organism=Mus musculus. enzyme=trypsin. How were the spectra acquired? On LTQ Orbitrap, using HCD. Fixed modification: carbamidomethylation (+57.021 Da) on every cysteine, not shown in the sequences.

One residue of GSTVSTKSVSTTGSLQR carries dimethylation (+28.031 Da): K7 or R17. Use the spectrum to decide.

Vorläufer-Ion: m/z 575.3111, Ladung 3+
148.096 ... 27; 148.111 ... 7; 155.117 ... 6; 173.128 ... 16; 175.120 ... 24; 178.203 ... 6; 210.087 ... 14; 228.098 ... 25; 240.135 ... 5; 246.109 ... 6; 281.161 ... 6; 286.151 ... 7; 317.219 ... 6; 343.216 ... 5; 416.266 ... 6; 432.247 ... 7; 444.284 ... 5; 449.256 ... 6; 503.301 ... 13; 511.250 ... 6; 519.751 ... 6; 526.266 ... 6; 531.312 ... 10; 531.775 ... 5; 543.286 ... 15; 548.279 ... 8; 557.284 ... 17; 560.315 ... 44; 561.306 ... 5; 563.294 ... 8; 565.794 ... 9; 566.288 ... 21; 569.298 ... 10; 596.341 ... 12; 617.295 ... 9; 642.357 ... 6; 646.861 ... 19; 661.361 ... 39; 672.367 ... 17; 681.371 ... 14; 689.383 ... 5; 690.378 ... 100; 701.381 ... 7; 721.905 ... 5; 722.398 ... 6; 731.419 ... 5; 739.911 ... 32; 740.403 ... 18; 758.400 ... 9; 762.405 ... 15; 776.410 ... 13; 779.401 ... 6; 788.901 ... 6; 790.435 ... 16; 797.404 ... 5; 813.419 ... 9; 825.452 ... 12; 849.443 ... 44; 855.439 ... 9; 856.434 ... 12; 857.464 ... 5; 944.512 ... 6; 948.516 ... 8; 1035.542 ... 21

The assignment to K7 agrees with y1 at 175.120, y5 at 560.315 and y8 at 849.443, while the assignment to R17 does not. The site is K7, that is, GSTVSTK(me2)SVSTTGSLQR.

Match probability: 90%
Annotated peaks:
y1: 175.120
b3-H2O: 228.098
b3: 246.109
y2-NH3: 286.151
y3: 416.266
internal STK(me2)S: 432.247
internal VSTK(me2): 444.284
y4: 503.301
y5-NH3: 543.286
y5: 560.315
parent-H2O^3: 569.298
y11^2: 596.341
y12^2: 646.861
y6: 661.361
b7-NH3: 672.367
y13-H2O^2: 681.371
b7: 689.383
y13^2: 690.378
y14^2: 739.911
b8-H2O: 758.400
y7: 762.405
b8: 776.410
y15^2: 790.435
y16-NH3^2: 825.452
y8: 849.443
b9-H2O: 857.464
b10-H2O: 944.512
y9: 948.516
y10: 1035.542